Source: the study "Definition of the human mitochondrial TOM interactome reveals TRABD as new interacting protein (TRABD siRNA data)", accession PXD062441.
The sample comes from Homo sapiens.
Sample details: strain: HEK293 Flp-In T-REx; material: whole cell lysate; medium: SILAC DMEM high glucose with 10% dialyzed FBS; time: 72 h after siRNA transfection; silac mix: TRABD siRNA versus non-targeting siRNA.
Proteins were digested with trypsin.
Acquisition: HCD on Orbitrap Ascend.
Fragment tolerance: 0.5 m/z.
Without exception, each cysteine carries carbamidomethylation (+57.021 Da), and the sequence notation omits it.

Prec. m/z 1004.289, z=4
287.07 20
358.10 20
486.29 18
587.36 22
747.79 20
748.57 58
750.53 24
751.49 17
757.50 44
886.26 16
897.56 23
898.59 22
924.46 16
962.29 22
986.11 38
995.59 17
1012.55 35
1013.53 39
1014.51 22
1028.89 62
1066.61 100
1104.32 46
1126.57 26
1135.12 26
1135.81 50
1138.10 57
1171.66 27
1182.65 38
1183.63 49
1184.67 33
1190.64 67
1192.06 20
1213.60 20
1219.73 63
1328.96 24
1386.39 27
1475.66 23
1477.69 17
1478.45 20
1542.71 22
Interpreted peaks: y12++ (748.57), y19++ (1135.81), y19+++ (757.50), y20++ +L (1192.06), y22++ +CI (1328.96), y23++ +D (1386.39), y24+++ +L (962.29), y25++ +A (1478.45), y25+++ (986.11), y26++ +E (1542.71), y26+++ (1028.89), y27+++ +L (1066.61), y29+++ +TL (1138.10), y30+++ +T (1171.66), y31+++ +G (1190.64), y32+++ +S (1219.73), b3 +DGN (287.07), b4 +A (358.10), y19-H2O++ (1126.57), y22+++ or b25+++ (886.26)
Best match: DGNASGTTLLEALDCILPPTR[Label:13C(6)15N(4)]PTDK[Label:13C(6)15N(2)]PLR[Label:13C(6)15N(4)]LPLQDVYK[Label:13C(6)15N(2)] (0.90)
Mods: a heavy SILAC label on R21, a heavy SILAC label on K25, a heavy SILAC label on R28 and a heavy SILAC label on K36; Monoisotopic mass: 4013.1381 Da; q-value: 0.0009; Observed mass: 4013.127 Da